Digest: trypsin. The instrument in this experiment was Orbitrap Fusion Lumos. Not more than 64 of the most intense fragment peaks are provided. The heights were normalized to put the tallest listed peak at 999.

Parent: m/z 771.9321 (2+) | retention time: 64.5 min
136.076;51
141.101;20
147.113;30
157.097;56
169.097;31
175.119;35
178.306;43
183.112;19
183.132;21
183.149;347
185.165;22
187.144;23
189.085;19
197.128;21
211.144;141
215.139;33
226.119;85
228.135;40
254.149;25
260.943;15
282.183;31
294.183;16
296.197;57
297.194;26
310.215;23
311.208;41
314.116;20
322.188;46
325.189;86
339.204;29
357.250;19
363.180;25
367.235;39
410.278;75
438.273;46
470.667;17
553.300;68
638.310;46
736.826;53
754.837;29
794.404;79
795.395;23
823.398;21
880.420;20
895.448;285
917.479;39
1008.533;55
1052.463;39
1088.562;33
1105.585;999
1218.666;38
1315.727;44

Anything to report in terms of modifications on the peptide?
None.

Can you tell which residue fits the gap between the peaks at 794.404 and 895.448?
A residue mass of 101.048, that of threonine (T), matches the observed gap of 101.044.

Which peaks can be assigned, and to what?
175.119: y1 +R | 363.180: y3 +GM | 638.310: y5 +QF | 794.404: y7 +GV | 895.448: y8 +T | 1008.533: y9 +I | 1105.585: y10 +P | 553.300: y10(2+) | 1218.666: y11 +I | 1315.727: y12 +P | 157.097: b2 +VG | 228.135: b3 +A | 325.189: b4 +P | 438.273: b5 +I | 1088.562: y10-NH3 | 297.194: a4 | 410.278: a5 | 141.101: int. AP-CO | 169.097: int. AP | 183.149: int. PI-CO | 187.144: int. IT-CO | 197.128: int. IT-H2O | 211.144: int. PI | 215.139: int. IT | 226.119: int. GAP | 282.183: int. API | 339.204: int. GAPI

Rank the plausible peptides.
VGAPIPITGVQFGMR, probability 99%

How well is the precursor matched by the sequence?
The m/z should be 771.9267 in theory, so the error is +7.0 ppm.